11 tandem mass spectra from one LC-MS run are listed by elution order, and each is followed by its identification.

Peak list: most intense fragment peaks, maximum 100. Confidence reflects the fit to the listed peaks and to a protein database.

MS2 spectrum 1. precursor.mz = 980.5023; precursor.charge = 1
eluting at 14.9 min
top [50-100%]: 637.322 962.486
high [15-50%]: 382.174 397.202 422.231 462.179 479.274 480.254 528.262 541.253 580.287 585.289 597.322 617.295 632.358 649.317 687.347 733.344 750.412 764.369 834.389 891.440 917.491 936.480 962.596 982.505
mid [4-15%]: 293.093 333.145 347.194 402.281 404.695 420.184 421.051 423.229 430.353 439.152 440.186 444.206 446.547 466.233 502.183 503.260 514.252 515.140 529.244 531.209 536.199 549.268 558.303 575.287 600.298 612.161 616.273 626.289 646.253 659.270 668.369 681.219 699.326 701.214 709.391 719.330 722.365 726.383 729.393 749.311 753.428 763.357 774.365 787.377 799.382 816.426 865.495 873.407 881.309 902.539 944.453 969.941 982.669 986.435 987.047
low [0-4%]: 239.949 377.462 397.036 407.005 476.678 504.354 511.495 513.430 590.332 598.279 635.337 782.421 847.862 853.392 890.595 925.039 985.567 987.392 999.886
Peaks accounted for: 422.231 y4 | 423.229 y4 M+1 | 479.274 y5 | 541.253 b6-H2O | 580.287 y6 | 598.279 b7-H2O | 616.273 b7 | 637.322 y7 | 750.412 y8 | 763.357 b8 | 834.389 b9 | 962.486 prec-H2O
Putative IDs:
- ETIGTGGFAK (confidence 99%)
PTMs: none | Share of listed intensity explained: 26% | Backbone bonds with an ion: 8 of 9 | Species: Homo sapiens | Stretches of unproven order: E1-T2

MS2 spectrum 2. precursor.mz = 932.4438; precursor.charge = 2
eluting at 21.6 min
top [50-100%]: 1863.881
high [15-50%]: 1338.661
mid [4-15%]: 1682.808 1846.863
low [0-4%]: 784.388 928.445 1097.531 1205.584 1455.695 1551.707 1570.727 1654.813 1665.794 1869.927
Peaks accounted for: 784.388 b7 | 1097.531 b10 | 1455.695 b13 | 1551.707 b14-H2O | 1654.813 a15 | 1665.794 b15-NH3 | 1682.808 b15 | 1863.881 prec
Putative IDs:
- MTLNPRAPTDDDKNIY (confidence 90%)
PTMs: none | Share of listed intensity explained: 81% | Backbone bonds with an ion: 4 of 15 | Stretches of unproven order: M1-A7, P8-D10, D11-K13, N14-I15

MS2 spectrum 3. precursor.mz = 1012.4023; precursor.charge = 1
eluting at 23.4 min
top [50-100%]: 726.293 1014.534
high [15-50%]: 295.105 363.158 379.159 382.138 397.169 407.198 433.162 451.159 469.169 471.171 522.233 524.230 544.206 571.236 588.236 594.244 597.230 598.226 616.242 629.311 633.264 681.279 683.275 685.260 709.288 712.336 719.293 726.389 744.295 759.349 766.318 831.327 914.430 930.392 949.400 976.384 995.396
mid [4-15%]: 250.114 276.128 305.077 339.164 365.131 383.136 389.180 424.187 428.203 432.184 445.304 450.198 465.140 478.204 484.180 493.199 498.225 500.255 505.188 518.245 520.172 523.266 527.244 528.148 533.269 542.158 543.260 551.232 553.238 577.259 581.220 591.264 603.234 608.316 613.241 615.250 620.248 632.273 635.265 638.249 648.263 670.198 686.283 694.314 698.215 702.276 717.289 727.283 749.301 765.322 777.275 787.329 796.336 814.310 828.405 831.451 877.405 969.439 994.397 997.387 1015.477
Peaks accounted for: 295.105 b2 | 363.158 internal-SFQ | 379.159 y3-H2O | 382.138 b3 | 397.169 y3 | 450.198 internal-SSFQ | 451.159 b4-H2O | 469.169 b4 | 588.236 a5 | 598.226 b5-H2O | 616.242 b5 | 726.293 b6-H2O | 727.283 b6-NH3 | 744.295 b6 | 814.310 b7-NH3 | 831.327 b7 | 994.397 prec-H2O
Putative IDs:
- FM[Oxidation]SSFQSY (confidence 99%)
PTMs: oxidation on M2 | Share of listed intensity explained: 26% | Backbone bonds with an ion: 6 of 7 | Species: Homo sapiens | Stretches of unproven order: F1-M2

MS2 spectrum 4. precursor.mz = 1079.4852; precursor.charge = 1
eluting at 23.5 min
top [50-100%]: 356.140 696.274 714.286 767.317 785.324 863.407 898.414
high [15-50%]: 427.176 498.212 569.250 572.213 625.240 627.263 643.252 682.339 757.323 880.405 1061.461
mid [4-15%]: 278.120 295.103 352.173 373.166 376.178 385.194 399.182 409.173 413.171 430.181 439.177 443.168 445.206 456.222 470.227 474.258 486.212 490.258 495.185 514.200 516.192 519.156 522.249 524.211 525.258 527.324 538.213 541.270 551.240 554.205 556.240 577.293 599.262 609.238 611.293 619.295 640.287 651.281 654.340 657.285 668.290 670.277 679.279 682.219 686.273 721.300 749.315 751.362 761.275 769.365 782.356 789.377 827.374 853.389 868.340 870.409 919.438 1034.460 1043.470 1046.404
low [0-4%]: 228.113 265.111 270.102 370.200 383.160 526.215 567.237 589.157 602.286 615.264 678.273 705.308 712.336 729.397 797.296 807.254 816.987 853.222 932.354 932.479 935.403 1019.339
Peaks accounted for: 356.140 internal-EPE | 427.176 internal-PEEA | 443.168 b4 | 498.212 internal-PEEAA | 554.205 b5-H2O | 569.250 internal-PEEAAA | 572.213 b5 | 615.264 a6 | 619.295 y6-H2O | 625.240 b6-H2O | 643.252 b6 | 696.274 b7-H2O | 714.286 b7 | 757.323 a8 | 767.317 b8-H2O | 785.324 b8 | 863.407 y8 | 870.409 a9 | 880.405 b9-H2O | 898.414 b9 | 1061.461 prec-H2O
Putative IDs:
- SEPEEAAALY (confidence 99%)
PTMs: none | Share of listed intensity explained: 64% | Backbone bonds with an ion: 7 of 9 | Species: Homo sapiens | Stretches of unproven order: S1-E2, P3-E4

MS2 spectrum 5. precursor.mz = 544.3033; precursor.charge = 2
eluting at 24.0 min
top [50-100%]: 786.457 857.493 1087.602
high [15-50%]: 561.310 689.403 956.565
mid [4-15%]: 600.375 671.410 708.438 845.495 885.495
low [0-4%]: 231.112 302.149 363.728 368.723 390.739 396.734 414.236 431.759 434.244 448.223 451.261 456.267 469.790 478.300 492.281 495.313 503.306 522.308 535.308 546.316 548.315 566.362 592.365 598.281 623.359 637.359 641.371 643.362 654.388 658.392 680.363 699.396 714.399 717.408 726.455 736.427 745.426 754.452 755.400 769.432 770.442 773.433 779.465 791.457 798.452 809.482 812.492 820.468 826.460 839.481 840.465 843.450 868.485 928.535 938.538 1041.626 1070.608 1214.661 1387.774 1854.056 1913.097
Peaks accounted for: 231.112 b2 | 302.149 b3 | 448.223 y3 | 469.790 y8-H2O++ | 535.308 prec-H2O++ | 561.310 y4 | 623.359 b6-NH3 | 671.410 y5-H2O | 689.403 y5 | 769.432 y6-NH3 | 779.465 b7-NH3 | 786.457 y6 | 839.481 y7-H2O | 840.465 y7-NH3 | 857.493 y7 | 938.538 y8-H2O | 956.565 y8 | 1087.602 prec
Putative IDs:
- MVAPKLRSW (confidence 99%)
PTMs: none | Share of listed intensity explained: 74% | Backbone bonds with an ion: 6 of 8 | Species: Homo sapiens | Stretches of unproven order: R7-W9

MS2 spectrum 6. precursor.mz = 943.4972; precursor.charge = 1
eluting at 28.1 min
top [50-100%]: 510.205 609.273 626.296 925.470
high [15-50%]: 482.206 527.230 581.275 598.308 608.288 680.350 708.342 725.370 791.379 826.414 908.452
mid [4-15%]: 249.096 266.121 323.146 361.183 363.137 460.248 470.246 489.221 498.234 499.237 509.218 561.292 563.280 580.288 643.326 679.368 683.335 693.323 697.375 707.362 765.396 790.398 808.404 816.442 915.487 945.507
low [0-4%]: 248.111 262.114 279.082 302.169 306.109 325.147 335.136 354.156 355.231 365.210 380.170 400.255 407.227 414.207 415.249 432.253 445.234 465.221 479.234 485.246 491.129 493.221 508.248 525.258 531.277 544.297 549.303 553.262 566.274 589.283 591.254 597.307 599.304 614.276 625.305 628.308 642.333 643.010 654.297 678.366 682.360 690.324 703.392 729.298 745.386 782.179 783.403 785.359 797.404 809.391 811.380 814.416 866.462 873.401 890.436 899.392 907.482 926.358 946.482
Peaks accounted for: 262.114 internal-GGF | 266.121 b2 | 323.146 b3 | 361.183 internal-GGFV | 363.137 b4-NH3 | 380.170 b4 | 499.237 a5 | 509.218 b5-H2O | 510.205 b5-NH3 | 527.230 b5 | 598.308 a6 | 599.304 a6 M+1 | 608.288 b6-H2O | 609.273 b6-NH3 | 626.296 b6 | 678.366 y7 | 697.375 a7 | 707.362 b7-H2O | 708.342 b7-NH3 | 725.370 b7 | 797.404 y8-H2O | 808.404 b8-H2O | 809.391 b8-NH3 | 826.414 b8 | 925.470 prec-H2O
Putative IDs:
- QHGGFVVTV (confidence 99%)
PTMs: none | Share of listed intensity explained: 61% | Backbone bonds with an ion: 7 of 8 | Species: Homo sapiens | Stretches of unproven order: Q1-H2

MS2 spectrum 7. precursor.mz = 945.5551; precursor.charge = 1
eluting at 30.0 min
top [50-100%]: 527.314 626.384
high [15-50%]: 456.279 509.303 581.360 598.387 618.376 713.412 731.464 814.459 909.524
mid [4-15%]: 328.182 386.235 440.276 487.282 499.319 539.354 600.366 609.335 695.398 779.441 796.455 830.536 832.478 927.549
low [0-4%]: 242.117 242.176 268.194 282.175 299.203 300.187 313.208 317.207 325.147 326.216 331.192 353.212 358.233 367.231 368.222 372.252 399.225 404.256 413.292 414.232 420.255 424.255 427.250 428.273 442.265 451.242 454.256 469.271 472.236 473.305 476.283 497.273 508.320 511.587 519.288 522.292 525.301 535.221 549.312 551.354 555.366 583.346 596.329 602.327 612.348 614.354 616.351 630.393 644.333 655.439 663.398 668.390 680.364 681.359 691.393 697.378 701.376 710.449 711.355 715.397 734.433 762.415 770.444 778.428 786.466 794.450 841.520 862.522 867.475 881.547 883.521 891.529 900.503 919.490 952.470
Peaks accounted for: 299.203 internal-KAV | 300.187 a3 | 328.182 b3 | 386.235 internal-KAVS | 456.279 b4 | 499.319 a5 | 509.303 b5-H2O | 527.314 b5 | 598.387 a6 | 600.366 y6-H2O | 618.376 y6 | 626.384 b6 | 695.398 b7-H2O | 713.412 b7 | 731.464 y7 | 786.466 a8 | 796.455 b8-H2O | 814.459 b8 | 830.536 y8 | 927.549 prec-H2O
Putative IDs:
- DVIKAVSTI (confidence 99%)
PTMs: none | Share of listed intensity explained: 69% | Backbone bonds with an ion: 8 of 8 | Species: Homo sapiens | Stretches of unproven order: none

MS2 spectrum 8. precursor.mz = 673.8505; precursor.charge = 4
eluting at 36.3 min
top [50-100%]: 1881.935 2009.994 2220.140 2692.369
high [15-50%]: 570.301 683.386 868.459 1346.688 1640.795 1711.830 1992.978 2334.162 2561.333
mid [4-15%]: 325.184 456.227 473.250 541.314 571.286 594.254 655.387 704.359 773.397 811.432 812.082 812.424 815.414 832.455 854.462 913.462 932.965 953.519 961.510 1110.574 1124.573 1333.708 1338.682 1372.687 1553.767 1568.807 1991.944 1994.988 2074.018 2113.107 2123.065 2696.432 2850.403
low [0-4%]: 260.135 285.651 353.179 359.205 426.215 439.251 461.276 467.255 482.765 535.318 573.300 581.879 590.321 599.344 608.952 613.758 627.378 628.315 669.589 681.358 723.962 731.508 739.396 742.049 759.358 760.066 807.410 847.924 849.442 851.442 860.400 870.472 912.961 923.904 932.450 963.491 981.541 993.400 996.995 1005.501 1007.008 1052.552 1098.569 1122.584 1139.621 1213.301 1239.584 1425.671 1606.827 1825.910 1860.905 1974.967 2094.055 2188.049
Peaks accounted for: 260.135 b2 | 285.651 b5++ | 325.184 internal-NPI | 359.205 b3 | 426.215 b8-NH3++ | 456.227 b4-NH3 | 461.276 y3 | 473.250 b4 | 482.765 b9-NH3++ | 570.301 b5 | 571.286 y13+++ | 573.300 y4-NH3 | 590.321 y4 | 655.387 a6 | 669.589 prec-NH3++++ | 683.386 b6 | 704.359 y5 | 811.432 b7 | 815.414 y6-NH3 | 832.455 y6 | 847.924 y13-NH3++ | 849.442 b21+++ | 851.442 b8-NH3 | 854.462 y21+++ | 868.459 b8 | 912.961 y14++ | 932.450 y15-H2O++ | 932.965 y15-NH3++ | 961.510 y7 | 981.541 b9 | 996.995 y16-NH3++ | 1005.501 y16++ | 1052.552 b10 | 1110.574 y18++ | 1122.584 b11-NH3 | 1124.573 y8 | 1139.621 b11 | 1239.584 y9 | 1346.688 prec++ | 1425.671 y10 | 1553.767 y11 | 1568.807 b14 | 1640.795 y12 | 1711.830 y13 | 1860.905 b16 | 1881.935 y15 | 1991.944 y16-H2O | 1992.978 y16-NH3 | 2009.994 y16 | 2123.065 y17 | 2220.140 y18 | 2334.162 y19 | 2561.333 y21 | 2692.369 prec
Putative IDs:
- MKVNPIQGLASKWDYEKNEWKK (confidence 99%)
PTMs: none | Share of listed intensity explained: 79% | Backbone bonds with an ion: 20 of 21 | Species: Homo sapiens | Stretches of unproven order: W20-K21

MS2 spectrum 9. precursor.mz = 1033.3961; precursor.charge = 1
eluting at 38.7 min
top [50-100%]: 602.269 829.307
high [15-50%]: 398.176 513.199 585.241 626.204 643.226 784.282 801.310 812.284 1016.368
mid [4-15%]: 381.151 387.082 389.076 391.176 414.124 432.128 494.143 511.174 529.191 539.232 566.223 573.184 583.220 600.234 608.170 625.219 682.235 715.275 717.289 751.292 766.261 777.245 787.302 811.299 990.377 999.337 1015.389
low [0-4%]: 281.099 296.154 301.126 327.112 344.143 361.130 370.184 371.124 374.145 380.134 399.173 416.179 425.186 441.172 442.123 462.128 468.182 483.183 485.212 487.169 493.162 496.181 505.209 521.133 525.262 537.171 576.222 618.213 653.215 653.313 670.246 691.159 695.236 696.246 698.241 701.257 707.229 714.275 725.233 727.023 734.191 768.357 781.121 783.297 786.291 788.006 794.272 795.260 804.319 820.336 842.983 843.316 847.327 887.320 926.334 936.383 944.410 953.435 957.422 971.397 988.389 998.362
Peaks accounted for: 301.126 internal-NW | 391.176 y2 | 398.176 internal-PNW | 399.173 internal-PNW M+1 | 414.124 b4-H2O | 432.128 b4 | 505.209 y3 | 511.174 b5-H2O | 513.199 internal-DPNW | 529.191 b5 | 585.241 y4-NH3 | 602.269 y4 | 625.219 b6-H2O | 626.204 b6-NH3 | 643.226 b6 | 717.289 y5 | 786.291 y6-H2O | 787.302 y6-NH3 | 801.310 a7 | 804.319 y6 | 811.299 b7-H2O | 812.284 b7-NH3 | 829.307 b7 | 1015.389 prec-H2O | 1016.368 prec-NH3
Putative IDs:
- DNSDPNWW (confidence 99%)
PTMs: none | Share of listed intensity explained: 66% | Backbone bonds with an ion: 6 of 7 | Species: Homo sapiens | Stretches of unproven order: D1-N2

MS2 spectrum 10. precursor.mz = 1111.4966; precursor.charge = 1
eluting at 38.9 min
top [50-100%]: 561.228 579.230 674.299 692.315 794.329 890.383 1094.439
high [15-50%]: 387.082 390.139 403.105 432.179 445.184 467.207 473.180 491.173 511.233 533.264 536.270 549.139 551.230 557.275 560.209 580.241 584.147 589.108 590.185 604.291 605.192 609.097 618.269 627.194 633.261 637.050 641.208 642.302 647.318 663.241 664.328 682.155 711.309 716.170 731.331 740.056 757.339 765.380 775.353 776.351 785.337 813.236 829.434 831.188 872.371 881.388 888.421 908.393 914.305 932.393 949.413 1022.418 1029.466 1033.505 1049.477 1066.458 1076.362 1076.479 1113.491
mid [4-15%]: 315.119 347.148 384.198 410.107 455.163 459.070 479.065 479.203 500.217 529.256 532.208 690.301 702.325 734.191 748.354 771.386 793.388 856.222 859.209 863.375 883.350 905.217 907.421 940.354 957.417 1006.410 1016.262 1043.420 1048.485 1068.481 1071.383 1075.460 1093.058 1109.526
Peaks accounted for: 491.173 b4-NH3 | 533.264 y4 | 551.230 a5 | 561.228 b5-H2O | 579.230 b5 | 580.241 b5 M+1 | 604.291 y5 | 664.328 a6 | 674.299 b6-H2O | 692.315 b6 | 775.353 b7-H2O | 776.351 b7-NH3 | 793.388 b7 | 863.375 y7-H2O | 881.388 y7 | 890.383 b8-NH3 | 907.421 b8 | 1094.439 prec-NH3
Putative IDs:
- ETYNALTNW (confidence 99%)
PTMs: none | Share of listed intensity explained: 30% | Backbone bonds with an ion: 6 of 8 | Species: Homo sapiens | Stretches of unproven order: E1-T2, Y3-N4

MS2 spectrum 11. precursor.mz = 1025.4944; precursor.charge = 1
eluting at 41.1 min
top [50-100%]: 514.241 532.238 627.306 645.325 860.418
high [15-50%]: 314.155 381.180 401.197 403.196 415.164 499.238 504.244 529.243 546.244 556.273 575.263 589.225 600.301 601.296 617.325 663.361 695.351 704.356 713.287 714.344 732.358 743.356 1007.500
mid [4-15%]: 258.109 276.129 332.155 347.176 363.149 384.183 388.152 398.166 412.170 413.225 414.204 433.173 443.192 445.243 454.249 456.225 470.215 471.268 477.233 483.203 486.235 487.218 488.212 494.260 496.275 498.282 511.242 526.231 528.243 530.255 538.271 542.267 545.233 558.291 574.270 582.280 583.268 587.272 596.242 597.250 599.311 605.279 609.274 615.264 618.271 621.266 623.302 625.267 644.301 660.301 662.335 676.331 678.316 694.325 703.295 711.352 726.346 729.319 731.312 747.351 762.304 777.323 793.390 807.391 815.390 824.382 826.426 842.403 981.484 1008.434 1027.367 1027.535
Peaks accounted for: 276.129 y2-H2O | 332.155 b3 | 381.180 y3 | 401.197 internal-TVAE | 403.196 b4 | 477.233 y4-NH3 | 494.260 y4 | 504.244 a5 | 514.241 b5-H2O | 532.238 b5 | 605.279 y5-H2O | 617.325 a6 | 623.302 y5 | 627.306 b6-H2O | 645.325 b6 | 676.331 y6-H2O | 694.325 y6 | 704.356 a7 | 714.344 b7-H2O | 732.358 b7 | 793.390 y7 | 842.403 b8-H2O | 860.418 b8 | 1007.500 prec-H2O | 1008.434 prec-NH3
Putative IDs:
- MTVAEISQF (confidence 99%)
PTMs: none | Share of listed intensity explained: 48% | Backbone bonds with an ion: 7 of 8 | Species: Homo sapiens | Stretches of unproven order: M1-T2

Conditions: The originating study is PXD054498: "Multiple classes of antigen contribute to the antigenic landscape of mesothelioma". Sample species: Homo sapiens. Pleural effusion cells lysed; HLA class I complexes immunoprecipitated with W6/32 on Protein A resin, eluted with 10% acetic acid, filtered through a 5 kDa cutoff; Evosep One Whisper 20 SPD, timsTOF Pro 2 DDA with iRT peptides. The sample: material: pleural effusion cells; clinical group: epithelioid malignant pleural mesothelioma; extract: HLA class I peptides (W6/32 immunoprecipitation). Protease: none. Measured on Bruker Daltonics timsTOF series.